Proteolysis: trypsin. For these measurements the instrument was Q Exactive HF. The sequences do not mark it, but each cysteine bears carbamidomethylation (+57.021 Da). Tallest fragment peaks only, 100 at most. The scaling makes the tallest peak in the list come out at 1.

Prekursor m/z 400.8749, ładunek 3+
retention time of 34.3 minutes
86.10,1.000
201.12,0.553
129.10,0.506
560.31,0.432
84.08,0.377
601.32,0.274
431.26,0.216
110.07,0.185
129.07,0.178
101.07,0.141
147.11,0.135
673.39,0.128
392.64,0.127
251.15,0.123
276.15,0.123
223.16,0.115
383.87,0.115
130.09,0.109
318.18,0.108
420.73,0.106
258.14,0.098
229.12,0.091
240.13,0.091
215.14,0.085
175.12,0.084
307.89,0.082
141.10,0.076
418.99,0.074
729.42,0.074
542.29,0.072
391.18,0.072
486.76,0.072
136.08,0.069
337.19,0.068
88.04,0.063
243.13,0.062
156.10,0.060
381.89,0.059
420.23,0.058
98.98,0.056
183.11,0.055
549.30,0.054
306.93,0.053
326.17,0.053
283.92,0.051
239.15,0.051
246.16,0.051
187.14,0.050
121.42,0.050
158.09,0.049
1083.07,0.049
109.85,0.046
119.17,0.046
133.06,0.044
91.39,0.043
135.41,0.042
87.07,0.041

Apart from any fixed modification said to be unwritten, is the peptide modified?
No, none to report.

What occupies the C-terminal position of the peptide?
That is lysine (K).

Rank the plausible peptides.
#1 DLDQKPLDEK | 99%

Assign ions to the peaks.
imm L/I at 86.10 | a2 at 201.12 | y1-H2O at 129.10 | imm K-NH3 at 84.08 | y5 at 601.32 | imm Q at 101.07 | y1 at 147.11 | y2 at 276.15 | y1-NH3 at 130.09 | y7-NH3++ at 420.73 | y2-H2O at 258.14 | b2 at 229.12 | y6 at 729.42 | y3 at 391.18 | y8++ at 486.76 | a1 at 88.04 | y7-H2O++ at 420.23 | internal PLD at 326.17

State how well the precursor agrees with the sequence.
The m/z calculates to 400.8751, so the error is -0.4 ppm.

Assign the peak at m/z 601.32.
At m/z 601.32 the ion is y5, which denotes the last 5 residues (PLDEK), charge 1+.

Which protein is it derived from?
Spore membrane component (BATR1942_09340, A0ABM5LYI6), residues 118 to 127.

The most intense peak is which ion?
It is imm L/I at m/z 86.10: the immonium ion of leucine or isoleucine.